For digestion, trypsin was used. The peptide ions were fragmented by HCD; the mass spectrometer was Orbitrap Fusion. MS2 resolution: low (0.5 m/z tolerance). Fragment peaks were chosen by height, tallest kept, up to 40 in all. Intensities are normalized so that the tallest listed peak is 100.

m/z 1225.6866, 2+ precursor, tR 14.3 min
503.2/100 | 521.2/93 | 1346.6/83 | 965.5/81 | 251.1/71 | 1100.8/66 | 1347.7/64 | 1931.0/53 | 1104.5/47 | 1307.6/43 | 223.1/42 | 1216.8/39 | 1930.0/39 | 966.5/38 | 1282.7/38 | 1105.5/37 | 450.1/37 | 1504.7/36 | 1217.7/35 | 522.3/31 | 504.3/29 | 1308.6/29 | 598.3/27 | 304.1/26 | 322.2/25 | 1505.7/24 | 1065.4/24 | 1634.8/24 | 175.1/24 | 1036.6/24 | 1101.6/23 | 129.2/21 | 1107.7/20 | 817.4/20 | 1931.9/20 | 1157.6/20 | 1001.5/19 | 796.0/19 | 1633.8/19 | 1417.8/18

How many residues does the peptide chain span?
26 residues long.

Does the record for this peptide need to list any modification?
No, there is none to report.

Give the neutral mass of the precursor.
With 1.00728 as the proton mass, (m/z − 1.00728) × 2 = 2449.359 Da.

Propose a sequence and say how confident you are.
HLAKAPAKESAPAAAAPAAQPALAAR - 99%

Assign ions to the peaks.
m/z 175.1: y1
m/z 598.3: y6
m/z 965.5: y10
m/z 1036.6: y11
m/z 1107.7: y12
m/z 1346.6: y15
m/z 1417.8: y16
m/z 1504.7: y17
m/z 1633.8: y18
m/z 1930.0: y21
m/z 1001.5: y22++
m/z 1065.4: y23++
m/z 1100.8: y24++
m/z 1157.6: y25++
m/z 251.1: b2
m/z 322.2: b3
m/z 450.1: b4
m/z 521.2: b5
m/z 817.4: b8
m/z 1104.5: b11
m/z 304.1: b3-H2O
m/z 503.2: b5-H2O
m/z 223.1: a2
m/z 1216.8: parent-H2O++
m/z 522.3: b5 13C
m/z 966.5: y10 13C
m/z 1105.5: b11 13C
m/z 1347.7: y15 13C
m/z 1505.7: y17 13C
m/z 1931.0: y21 13C

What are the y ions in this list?
y1, y6, y10, y11, y12, y15, y16, y17, y18, y21, y22, y23, y24 and y25.

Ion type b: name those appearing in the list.
b2, b3, b4, b5, b8 and b11.

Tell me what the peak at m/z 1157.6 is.
The peak at m/z 1157.6 is assigned to y25++, which represents the last 25 residues (LAKAPAKESAPAAAAPAAQPALAAR), charge 2+.